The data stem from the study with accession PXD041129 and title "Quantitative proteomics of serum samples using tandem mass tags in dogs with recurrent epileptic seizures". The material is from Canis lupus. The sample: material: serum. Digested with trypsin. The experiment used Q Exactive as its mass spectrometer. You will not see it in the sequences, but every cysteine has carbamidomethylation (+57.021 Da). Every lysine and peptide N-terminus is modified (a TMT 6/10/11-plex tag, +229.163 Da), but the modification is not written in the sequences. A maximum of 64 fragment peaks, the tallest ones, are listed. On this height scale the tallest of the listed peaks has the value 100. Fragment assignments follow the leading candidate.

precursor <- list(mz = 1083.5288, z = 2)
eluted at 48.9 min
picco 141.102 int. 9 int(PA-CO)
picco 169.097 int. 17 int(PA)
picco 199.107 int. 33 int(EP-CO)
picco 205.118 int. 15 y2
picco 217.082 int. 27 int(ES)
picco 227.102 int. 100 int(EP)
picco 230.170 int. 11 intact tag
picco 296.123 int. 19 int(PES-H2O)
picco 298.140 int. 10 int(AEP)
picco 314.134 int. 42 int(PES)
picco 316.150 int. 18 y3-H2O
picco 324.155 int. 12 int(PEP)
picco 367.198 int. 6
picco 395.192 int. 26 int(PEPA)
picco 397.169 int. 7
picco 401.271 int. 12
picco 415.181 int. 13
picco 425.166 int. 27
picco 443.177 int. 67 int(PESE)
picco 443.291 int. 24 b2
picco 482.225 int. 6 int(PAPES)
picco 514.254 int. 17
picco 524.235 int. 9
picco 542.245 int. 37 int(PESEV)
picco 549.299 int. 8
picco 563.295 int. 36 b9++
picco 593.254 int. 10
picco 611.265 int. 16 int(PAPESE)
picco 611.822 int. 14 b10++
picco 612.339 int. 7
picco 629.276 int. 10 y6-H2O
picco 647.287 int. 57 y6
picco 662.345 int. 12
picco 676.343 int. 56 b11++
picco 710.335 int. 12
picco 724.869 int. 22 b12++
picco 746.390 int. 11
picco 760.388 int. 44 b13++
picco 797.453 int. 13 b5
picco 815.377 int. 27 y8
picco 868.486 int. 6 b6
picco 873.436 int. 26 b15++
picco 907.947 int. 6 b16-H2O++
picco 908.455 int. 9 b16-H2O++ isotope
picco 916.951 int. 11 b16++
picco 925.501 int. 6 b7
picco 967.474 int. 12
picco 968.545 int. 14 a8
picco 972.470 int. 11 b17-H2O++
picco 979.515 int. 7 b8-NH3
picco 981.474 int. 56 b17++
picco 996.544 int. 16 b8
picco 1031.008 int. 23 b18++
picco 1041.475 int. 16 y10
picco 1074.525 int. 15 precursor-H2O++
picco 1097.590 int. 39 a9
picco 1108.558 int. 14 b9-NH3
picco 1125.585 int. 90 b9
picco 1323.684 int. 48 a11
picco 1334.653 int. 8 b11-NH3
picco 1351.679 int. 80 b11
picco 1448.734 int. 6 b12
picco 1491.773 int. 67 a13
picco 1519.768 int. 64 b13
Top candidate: GRPQEAGAEPEPAPESEVS - 99%
Modified residues: only the fixed ones; Molecular formula: C88[13C]4H145N24[15N]O35; Monoisotopic mass: 2165.0439 Da; Precursor mass error: -0.4 ppm; Share of listed intensity explained: 90%; Bonds covered: 14 of 18; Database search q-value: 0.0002; Order not fixed by the main ion series: G1-R2, P3-E5, P14-E15